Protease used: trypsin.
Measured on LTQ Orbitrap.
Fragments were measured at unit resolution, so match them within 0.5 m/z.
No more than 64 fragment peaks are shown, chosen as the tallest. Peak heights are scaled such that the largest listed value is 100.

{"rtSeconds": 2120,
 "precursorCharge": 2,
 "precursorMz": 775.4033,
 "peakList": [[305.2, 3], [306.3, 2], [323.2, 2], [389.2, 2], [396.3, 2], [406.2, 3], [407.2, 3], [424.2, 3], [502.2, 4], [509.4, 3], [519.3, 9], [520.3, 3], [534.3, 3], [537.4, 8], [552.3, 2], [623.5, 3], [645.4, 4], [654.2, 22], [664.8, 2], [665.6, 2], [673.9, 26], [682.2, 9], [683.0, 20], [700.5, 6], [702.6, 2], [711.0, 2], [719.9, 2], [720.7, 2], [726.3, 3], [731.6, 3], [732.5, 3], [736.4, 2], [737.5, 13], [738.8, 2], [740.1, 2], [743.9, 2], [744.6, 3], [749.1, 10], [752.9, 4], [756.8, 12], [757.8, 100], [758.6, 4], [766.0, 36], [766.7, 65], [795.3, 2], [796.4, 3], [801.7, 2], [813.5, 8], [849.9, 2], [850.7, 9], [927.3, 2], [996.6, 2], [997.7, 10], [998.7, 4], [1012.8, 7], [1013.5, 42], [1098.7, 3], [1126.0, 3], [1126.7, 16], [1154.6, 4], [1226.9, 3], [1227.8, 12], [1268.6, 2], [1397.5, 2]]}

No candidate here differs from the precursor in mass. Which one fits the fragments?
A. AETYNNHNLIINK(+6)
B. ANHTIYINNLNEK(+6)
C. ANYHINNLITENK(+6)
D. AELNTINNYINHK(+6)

Select B (ANHTIYINNLNEK(+6)).

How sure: 99%
Assigned peaks: 305.2 [b3-18], 323.2 [b3], 406.2 [b4-18], 424.2 [b4], 519.3 [b5-18], 537.4 [b5], 623.5 [y5], 673.9 [y11-18^2], 683.0 [y11^2], 700.5 [b6], 737.5 [y6], 766.7 [p-18^2], 796.4 [b7-17], 813.5 [b7], 850.7 [y7], 1013.5 [y8], 1126.7 [y9], 1154.6 [b10], 1227.8 [y10]